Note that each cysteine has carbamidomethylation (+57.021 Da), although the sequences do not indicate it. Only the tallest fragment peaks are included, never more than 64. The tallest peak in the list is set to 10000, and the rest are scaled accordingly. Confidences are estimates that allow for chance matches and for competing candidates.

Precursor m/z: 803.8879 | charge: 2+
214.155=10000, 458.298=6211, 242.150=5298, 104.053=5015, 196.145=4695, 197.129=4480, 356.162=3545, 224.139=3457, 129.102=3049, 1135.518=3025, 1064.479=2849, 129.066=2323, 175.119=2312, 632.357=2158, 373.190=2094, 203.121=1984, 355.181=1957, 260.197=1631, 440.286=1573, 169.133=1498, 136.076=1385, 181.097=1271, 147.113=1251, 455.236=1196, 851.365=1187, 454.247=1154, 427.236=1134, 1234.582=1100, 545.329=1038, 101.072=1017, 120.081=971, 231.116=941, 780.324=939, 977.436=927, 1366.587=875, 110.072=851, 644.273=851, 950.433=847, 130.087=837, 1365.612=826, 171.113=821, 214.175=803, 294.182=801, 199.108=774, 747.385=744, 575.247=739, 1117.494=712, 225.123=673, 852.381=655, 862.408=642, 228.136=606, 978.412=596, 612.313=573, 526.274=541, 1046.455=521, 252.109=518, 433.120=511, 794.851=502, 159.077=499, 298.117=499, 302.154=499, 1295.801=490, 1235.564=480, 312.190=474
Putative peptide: QIMVASDDDSSPTLK [0.99]
Modified residues: none
Elemental formula: C66H111N17O27S
Monoisotopic mass: 1605.7556 Da
Precursor mass error: +3.5 ppm
Bonds covered: 12 of 14
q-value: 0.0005
Peptide ends: one end was not made by the enzyme
Residues whose order the peaks leave open: Q1-I2, P12-T13
Fragment matches: a2 (214.155) | y4 (458.298) | b2 (242.150) | imm(M) (104.053) | b3-NH3 (356.162) | b2-H2O (224.139) | y1-H2O (129.102) | y11 (1135.518) | y10 (1064.479) | y6 (632.357) | b3 (373.190) | int MV-CO (203.121) | b3-H2O (355.181) | y2 (260.197) | y4-H2O (440.286) | int PT-H2O (181.097) | y1 (147.113) | b4-NH3 (455.236) | b4-H2O (454.247) | y12 (1234.582) | y5 (545.329) | a1 (101.072) | int MV (231.116) | y9 (977.436) | y1-NH3 (130.087) | y13 (1365.612) | int VA (171.113) | int PTL-H2O (294.182) | int PT (199.108) | y7 (747.385) | y11-H2O (1117.494) | b2-NH3 (225.123) | y8 (862.408) | b6-H2O (612.313) | b5-NH3 (526.274) | y10-H2O (1046.455) | int SDDD (433.120) | int AS (159.077) | int MVA (302.154) | int PTL (312.190)

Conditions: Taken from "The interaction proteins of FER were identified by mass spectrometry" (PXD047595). Source species: Arabidopsis thaliana. The sample: genotype: FER-GFP transgenic; treatment: FER-GFP pull-down. The peptides result from digestion with trypsin. Spectra from Q Exactive Plus, fragmentation method HCD.